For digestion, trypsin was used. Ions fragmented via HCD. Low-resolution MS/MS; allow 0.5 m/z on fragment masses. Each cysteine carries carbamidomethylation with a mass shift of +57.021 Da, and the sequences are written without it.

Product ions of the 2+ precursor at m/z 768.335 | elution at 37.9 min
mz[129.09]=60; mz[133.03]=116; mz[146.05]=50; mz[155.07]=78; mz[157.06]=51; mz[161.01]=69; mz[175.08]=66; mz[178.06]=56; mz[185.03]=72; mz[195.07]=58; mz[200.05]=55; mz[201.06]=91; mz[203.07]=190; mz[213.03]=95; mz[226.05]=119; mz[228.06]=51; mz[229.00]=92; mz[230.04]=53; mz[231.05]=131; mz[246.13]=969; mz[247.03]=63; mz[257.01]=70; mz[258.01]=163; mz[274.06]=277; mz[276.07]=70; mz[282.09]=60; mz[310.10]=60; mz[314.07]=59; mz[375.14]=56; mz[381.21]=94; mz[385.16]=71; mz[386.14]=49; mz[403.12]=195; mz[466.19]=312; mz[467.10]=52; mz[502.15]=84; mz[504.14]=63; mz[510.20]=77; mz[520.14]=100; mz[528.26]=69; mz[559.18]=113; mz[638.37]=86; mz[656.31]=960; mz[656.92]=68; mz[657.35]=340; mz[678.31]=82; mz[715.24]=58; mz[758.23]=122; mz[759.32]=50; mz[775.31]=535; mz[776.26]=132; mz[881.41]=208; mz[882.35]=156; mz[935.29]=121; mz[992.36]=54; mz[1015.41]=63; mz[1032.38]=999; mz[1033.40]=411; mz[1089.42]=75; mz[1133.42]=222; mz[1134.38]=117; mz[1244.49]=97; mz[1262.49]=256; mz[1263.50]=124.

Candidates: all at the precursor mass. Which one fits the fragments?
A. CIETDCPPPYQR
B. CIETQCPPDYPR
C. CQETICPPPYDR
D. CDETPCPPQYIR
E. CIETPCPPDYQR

Selected: E, CIETPCPPDYQR.

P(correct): 99%
Marked peaks:
175.08 → y1
466.19 → y3
678.31 → y5
775.31 → y6
935.29 → y7
1032.38 → y8
1133.42 → y9
1262.49 → y10
274.06 → b2
403.12 → b3
504.14 → b4
157.06 → y1-H2O
758.23 → y6-NH3
1015.41 → y8-NH3
1244.49 → y10-H2O
257.01 → b2-NH3
385.16 → b3-H2O
133.03 → a1
246.13 → a2
375.14 → a3
467.10 → y3 M+1
776.26 → y6 M+1
1033.40 → y8 M+1
1134.38 → y9 M+1
1263.50 → y10 M+1